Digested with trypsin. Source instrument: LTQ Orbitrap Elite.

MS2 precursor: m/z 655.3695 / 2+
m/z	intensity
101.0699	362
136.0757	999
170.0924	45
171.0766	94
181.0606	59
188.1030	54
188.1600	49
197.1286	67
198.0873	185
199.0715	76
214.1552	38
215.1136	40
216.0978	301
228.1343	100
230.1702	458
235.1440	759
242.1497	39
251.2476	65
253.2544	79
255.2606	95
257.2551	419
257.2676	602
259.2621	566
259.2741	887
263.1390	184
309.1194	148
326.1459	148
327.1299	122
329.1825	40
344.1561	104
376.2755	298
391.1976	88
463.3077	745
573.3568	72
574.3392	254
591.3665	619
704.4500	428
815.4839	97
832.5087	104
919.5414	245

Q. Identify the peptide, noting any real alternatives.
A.
1) YVQSQLQSK(+229.16) (prob. 99%)

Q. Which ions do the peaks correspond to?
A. {"imm. Q": 101.0699, "imm. Y": 136.0757, "int(QS-CO)": 188.1030, "int(QS-H2O)": 198.0873, "int(QL-CO)": 214.1552, "int(QS)": 216.0978, "int(VQ)": 228.1343, "cleaved tag": 230.1702, "a2": 235.1440, "int(QL)": 242.1497, "b2": 263.1390, "int(QSQ-H2O)": 326.1459, "int(SQL)": 329.1825, "int(QSQ)": 344.1561, "y1": 376.2755, "b3": 391.1976, "y2": 463.3077, "y3-H2O": 573.3568, "y3-NH3": 574.3392, "y3": 591.3665, "y4": 704.4500, "y5-NH3": 815.4839, "y5": 832.5087, "y6": 919.5414}

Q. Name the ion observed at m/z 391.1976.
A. The annotation at m/z 391.1976 is b3, which stands for the first 3 residues (YVQ), charge 1+.